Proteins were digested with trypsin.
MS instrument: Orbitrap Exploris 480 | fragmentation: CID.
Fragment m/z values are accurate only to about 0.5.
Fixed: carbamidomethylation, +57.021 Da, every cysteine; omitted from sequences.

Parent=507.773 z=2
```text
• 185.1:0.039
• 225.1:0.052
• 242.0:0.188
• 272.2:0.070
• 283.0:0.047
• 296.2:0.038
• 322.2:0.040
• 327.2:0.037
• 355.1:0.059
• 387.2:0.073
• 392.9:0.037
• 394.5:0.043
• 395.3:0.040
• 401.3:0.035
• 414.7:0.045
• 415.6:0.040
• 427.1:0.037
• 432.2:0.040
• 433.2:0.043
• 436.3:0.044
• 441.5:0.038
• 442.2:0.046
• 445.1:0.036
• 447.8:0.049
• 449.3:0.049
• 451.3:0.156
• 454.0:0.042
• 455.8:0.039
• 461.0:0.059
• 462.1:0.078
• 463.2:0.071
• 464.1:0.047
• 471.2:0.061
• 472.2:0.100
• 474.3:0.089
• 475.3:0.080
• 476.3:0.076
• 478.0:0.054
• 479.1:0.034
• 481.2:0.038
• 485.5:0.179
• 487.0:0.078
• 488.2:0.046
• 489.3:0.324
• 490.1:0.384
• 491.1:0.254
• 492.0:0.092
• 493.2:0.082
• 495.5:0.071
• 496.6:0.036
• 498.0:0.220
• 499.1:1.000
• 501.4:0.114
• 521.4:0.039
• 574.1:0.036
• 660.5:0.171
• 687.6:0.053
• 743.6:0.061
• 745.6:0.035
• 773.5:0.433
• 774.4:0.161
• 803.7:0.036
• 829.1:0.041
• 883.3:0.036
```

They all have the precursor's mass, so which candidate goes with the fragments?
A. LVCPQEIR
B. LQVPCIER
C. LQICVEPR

LQICVEPR (C). Totals of matched b and y ions: 2 for A, 4 for B and 9 for C.

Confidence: probable, 95%
Ion assignments: 272.2 y_2 | 401.3 y_3 | 660.5 y_5 | 773.5 y_6 | 451.3 y_7++ | 242.0 b_2 | 355.1 b_3 | 743.6 b_6 | 225.1 b_2-NH3 | 327.2 a_3 | 499.1 precursor-H2O++ | 774.4 y_6 isotope